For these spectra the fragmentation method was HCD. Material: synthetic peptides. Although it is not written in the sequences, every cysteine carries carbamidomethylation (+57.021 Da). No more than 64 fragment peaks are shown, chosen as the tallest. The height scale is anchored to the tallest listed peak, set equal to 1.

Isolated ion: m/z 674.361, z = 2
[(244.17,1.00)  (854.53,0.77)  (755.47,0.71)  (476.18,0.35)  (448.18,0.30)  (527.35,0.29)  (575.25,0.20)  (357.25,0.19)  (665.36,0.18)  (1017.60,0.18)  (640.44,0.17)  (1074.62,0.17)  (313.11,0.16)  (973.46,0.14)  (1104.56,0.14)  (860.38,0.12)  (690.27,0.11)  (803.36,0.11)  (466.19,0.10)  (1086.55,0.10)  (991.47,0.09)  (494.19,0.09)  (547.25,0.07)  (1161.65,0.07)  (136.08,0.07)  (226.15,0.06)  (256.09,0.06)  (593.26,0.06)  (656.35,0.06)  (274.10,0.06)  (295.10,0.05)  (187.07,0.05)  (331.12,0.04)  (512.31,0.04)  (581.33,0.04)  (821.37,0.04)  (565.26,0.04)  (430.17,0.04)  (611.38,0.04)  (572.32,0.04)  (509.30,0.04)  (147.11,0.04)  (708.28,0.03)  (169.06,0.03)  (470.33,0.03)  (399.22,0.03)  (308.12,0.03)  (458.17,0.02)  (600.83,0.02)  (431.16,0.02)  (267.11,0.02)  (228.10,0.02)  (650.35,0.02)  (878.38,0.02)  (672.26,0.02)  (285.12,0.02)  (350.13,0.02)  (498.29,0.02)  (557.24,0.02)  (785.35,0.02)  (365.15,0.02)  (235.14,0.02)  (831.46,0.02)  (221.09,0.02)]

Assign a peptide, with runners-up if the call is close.
EGSGYVDIGLIPK (99%)

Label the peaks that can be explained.
- 136.08: Y immonium
- 147.11: y1
- 169.06: b2-H2O
- 187.07: b2
- 221.09: internal GY
- 226.15: y2-H2O
- 244.17: y2
- 256.09: b3-H2O
- 274.10: b3
- 308.12: internal SGY
- 313.11: b4-H2O
- 331.12: b4
- 357.25: y3
- 365.15: internal GSGY
- 399.22: internal DIGL
- 466.19: a5
- 470.33: y4
- 476.18: b5-H2O
- 494.19: b5
- 509.30: y9++
- 527.35: y5
- 565.26: a6
- 572.32: y11-H2O++
- 575.25: b6-H2O
- 581.33: y11++
- 593.26: b6
- 600.83: y12-H2O++
- 640.44: y6
- 665.36: precursor-H2O++
- 690.27: b7-H2O
- 708.28: b7
- 755.47: y7
- 803.36: b8-H2O
- 821.37: b8
- 854.53: y8
- 860.38: b9-H2O
- 878.38: b9
- 973.46: b10-H2O
- 991.47: b10
- 1017.60: y9
- 1074.62: y10
- 1086.55: b11-H2O
- 1104.56: b11
- 1161.65: y11

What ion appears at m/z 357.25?
Peak at m/z 357.25, assigned y3: the last 3 residues (IPK), charge 1+.